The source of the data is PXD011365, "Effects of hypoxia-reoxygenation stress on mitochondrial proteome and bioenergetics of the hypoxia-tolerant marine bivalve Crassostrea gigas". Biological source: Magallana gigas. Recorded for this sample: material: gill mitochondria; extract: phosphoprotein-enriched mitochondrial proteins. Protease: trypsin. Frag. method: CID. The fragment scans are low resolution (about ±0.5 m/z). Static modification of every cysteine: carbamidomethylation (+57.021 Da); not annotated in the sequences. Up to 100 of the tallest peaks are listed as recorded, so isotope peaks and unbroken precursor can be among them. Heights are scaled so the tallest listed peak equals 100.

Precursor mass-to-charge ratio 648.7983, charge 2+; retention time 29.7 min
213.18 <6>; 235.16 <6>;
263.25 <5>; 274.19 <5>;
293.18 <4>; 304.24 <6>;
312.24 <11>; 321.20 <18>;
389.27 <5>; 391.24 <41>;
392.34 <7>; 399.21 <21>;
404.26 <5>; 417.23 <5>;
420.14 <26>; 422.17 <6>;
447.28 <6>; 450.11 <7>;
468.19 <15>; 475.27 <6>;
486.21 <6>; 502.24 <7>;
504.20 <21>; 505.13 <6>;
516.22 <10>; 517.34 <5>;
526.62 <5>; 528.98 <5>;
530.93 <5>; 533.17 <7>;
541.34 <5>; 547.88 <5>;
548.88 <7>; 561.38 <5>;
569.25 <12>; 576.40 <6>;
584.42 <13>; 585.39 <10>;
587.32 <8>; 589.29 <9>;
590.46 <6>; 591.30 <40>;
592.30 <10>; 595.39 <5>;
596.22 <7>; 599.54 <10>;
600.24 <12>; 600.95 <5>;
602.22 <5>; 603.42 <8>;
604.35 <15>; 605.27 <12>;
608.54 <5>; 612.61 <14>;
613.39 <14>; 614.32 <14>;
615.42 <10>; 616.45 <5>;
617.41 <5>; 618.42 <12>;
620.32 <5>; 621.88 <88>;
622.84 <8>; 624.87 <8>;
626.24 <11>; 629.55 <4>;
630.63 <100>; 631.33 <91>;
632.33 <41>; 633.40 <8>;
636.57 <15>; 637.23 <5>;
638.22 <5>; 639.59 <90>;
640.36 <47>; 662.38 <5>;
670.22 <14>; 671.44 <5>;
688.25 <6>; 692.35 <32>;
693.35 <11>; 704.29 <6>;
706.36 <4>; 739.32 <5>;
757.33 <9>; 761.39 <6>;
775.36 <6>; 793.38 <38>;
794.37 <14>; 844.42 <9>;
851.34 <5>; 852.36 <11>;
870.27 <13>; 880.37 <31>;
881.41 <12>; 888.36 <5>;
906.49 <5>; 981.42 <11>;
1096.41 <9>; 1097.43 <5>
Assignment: EADTSTTSLSER (99%)
Modifications: none | Molecular formula: C50H85N15O25 | Explained intensity: 33% | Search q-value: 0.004 | Precursor neutral mass: 1295.582 Da | Order not fixed by the main ion series: S8-L9, E11-R12
Explained peaks: 304.24 [y2+], 391.24 [y3+], 392.34 [y3+ isotope], 399.21 [b4-H2O+], 417.23 [b4+], 504.20 [b5+ or y4+], 584.42 [y11++], 587.32 [b6-H2O+], 591.30 [y5+], 592.30 [y5+ isotope], 605.27 [b6+], 639.59 [precursor-H2O++], 688.25 [b7-H2O+], 692.35 [y6+], 693.35 [y6+ isotope], 706.36 [b7+], 793.38 [y7+], 794.37 [y7+ isotope], 880.37 [y8+], 881.41 [y8+ isotope], 888.36 [b9-H2O+], 906.49 [b9+], 981.42 [y9+], 1096.41 [y10+], 1097.43 [y10+ isotope]